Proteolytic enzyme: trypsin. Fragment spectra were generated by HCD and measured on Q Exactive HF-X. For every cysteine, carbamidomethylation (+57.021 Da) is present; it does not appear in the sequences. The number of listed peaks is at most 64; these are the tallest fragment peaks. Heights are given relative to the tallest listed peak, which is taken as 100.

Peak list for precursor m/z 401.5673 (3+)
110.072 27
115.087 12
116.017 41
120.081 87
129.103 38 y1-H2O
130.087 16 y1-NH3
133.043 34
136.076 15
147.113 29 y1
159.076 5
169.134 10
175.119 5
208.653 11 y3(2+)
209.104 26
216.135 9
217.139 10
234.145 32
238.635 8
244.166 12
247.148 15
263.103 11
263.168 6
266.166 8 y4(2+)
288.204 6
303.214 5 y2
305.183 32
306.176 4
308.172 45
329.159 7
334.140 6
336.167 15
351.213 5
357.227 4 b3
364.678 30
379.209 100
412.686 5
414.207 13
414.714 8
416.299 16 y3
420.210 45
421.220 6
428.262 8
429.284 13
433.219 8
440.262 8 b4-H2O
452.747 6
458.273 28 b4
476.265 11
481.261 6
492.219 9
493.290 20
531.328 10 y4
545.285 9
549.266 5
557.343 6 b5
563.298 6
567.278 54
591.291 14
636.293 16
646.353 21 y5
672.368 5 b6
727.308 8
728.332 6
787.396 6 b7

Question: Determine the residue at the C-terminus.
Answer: The residue is lysine (K).

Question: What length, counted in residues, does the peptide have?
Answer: Number of residues: 10.

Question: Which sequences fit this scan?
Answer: SRLTVDDIRK
ID confidence: 99%
Probable co-eluting peptide: AHVAPCFDASK/3 at m/z 401.53, with b2 209.104, y2 234.145, y3 305.183, b3 308.172, b4 379.209, y4 420.210, b5 476.265, y5 567.278, b6 636.293, y6 727.308